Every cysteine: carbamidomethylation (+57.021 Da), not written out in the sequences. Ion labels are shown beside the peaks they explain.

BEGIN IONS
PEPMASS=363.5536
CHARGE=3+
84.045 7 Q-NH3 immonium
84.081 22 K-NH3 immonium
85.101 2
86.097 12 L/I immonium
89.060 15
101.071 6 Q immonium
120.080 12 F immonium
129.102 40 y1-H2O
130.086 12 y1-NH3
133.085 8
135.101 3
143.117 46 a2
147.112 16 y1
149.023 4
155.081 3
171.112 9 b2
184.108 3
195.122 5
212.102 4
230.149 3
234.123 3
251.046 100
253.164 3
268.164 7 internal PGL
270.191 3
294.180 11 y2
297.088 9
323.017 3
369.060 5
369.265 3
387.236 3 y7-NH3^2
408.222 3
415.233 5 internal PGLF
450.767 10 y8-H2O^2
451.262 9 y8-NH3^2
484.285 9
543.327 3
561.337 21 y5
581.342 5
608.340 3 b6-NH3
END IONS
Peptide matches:
1. AVQTKPGLFK	weak
2. AVQTKPGIFK	weak
Leucine and isoleucine cannot be told apart here.

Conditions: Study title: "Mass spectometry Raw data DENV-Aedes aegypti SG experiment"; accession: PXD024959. Species listed for the study: Aedes aegypti and Dengue virus. Cleavage enzyme: trypsin.